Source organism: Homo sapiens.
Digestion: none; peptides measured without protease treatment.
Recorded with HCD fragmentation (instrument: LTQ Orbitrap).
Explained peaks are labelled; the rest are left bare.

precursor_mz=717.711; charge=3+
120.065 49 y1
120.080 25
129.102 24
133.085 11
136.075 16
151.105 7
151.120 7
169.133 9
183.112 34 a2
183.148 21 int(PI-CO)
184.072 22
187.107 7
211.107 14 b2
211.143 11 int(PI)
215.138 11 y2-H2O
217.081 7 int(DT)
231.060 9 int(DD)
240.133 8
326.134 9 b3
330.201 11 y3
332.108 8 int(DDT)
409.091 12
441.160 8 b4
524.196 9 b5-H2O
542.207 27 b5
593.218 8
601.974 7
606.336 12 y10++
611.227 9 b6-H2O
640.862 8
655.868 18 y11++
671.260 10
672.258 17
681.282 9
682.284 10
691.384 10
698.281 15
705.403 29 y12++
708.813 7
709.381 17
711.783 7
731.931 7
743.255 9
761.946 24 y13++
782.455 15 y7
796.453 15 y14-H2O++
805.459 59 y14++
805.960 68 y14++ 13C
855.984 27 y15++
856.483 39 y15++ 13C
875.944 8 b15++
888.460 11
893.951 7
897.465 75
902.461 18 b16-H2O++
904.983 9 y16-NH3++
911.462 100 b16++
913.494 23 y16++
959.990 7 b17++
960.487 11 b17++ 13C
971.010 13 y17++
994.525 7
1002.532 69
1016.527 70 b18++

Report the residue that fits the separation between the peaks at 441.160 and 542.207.
Gap: 101.047 | Match: threonine (T) | Residue mass: 101.048

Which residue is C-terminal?
T, that is, threonine.

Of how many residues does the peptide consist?
Residue count: 19.

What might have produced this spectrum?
{"[-17.0265]-QVDDTSIVVRWSRPQAPIT": "99%"}

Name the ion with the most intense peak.
Peak at m/z 911.462, assigned b16++: the first 16 residues (QVDDTSIVVRWSRPQA), charge 2+.

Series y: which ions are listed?
y1, y3, y7, y10, y11, y12, y13, y14, y15, y16 and y17.

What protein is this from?
Fibronectin (FN1, P02751), residues 821 to 839.